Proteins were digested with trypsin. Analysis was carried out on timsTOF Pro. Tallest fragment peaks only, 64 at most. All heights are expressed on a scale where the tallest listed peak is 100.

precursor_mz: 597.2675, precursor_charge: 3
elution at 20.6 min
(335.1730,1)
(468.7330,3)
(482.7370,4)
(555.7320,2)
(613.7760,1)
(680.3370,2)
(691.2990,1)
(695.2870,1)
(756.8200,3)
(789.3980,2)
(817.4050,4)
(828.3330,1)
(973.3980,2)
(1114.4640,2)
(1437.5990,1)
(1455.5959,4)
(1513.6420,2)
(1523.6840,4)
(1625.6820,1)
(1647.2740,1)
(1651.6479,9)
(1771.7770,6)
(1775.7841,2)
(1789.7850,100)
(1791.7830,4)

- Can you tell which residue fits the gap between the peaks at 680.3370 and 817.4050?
  Taking the difference yields 137.0680, in agreement with histidine (H), residue mass 137.0589.

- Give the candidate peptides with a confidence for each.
  HELKGDHFMMNDGMK
Confidence in the match: 0.99
Other candidates: none close

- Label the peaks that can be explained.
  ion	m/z
y3	335.1730
b8++	482.7370
y9++	555.7320
b10++	613.7760
b6	680.3370
y6	695.2870
b13++	756.8200
a7	789.3980
b7	817.4050
y8	973.3980
b12-H2O	1437.5990
y13	1523.6840
b14-H2O	1625.6820
prec	1789.7850